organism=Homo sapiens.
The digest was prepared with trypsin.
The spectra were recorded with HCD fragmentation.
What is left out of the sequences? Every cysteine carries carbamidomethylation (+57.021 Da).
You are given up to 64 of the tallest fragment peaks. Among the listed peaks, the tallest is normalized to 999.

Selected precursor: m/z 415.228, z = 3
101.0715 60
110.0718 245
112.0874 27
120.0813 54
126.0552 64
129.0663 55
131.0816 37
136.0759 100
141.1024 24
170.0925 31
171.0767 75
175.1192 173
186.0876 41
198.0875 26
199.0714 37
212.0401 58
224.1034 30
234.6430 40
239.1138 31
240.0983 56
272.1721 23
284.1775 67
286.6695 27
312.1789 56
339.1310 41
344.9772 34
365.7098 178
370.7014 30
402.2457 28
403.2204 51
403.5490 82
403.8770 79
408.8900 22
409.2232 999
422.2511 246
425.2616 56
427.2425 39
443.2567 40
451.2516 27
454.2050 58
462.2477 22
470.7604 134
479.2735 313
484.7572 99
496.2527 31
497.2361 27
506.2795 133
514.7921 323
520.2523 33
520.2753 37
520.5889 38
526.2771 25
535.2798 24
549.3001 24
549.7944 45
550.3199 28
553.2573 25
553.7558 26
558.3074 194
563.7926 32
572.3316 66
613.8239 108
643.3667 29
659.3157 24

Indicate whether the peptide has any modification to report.
No modification to report.

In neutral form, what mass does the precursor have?
Evaluating 3 × (m/z − 1.00728) gives 1242.662 Da.

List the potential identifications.
- QSANLYVHRR - 0.99

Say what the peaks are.
101.0715 a(1), 110.0718 imm. H, 112.0874 imm. R-NH3, 136.0759 imm. Y, 175.1192 y(1), 186.0876 int(AN), 198.0875 b(2)-H2O, 199.0714 b(2)-NH3, 234.6430 y(3)^2, 284.1775 y(4)^2, 365.7098 y(5)^2, 409.2232 prec-H2O^3, 422.2511 y(6)^2, 451.2516 y(3)-NH3, 470.7604 y(7)-NH3^2, 479.2735 y(7)^2, 496.2527 b(5)-H2O, 497.2361 b(5)-NH3, 506.2795 y(8)-NH3^2, 514.7921 y(8)^2, 526.2771 b(9)-H2O^2, 535.2798 b(9)^2, 549.3001 y(9)-H2O^2, 549.7944 y(9)-NH3^2, 550.3199 y(4)-NH3, 558.3074 y(9)^2, 659.3157 b(6)-H2O